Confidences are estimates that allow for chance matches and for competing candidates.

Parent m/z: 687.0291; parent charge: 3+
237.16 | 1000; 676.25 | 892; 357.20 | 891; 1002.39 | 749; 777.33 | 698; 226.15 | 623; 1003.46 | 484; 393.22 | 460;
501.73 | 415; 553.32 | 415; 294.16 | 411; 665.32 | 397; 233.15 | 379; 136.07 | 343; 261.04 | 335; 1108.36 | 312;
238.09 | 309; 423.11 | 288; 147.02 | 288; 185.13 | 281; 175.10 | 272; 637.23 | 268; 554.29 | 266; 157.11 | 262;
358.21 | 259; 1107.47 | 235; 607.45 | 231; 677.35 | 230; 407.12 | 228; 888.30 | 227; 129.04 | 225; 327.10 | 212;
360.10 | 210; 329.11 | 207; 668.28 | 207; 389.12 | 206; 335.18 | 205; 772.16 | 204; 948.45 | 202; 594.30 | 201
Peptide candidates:
- IFLYGAPPVVPQTPEDSTK (high)
Mods: none | Molecular formula: C96H147N21O29 | Precursor error: -0.9 ppm | Bond coverage: 8 of 18 | Source protein: Polysaccharide pyruvyl transferase domain-containing protein (Tery_3237, Q10ZH2) | Position in protein: 4-22 | Species: Trichodesmium erythraeum | Precursor neutral mass: 2058.065 Da
What each peak is: 147.02 (y1 +K), 335.18 (y3 +ST), 676.25 (y6 +PED), 777.33 (y7 +T), 389.12 (y7++), 1002.39 (y9 +PQ), 501.73 (y9++), 261.04 (b2 +IF), 594.30 (b5 +LYG), 665.32 (b6 +A), 129.04 (y1-H2O), 888.30 (y8-NH3), 233.15 (a2), 637.23 (a6), 948.45 (b18-H2O++ or b18-NH3++), 136.07 (imm. Y), 677.35 (y6 isotope), 1003.46 (y9 isotope)

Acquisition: The sample under study is from Trichodesmium erythraeum IMS101. The protein sample was treated with trypsin for digestion. Note that the instrument was Orbitrap Fusion. Fragment m/z values are accurate only to about 0.5.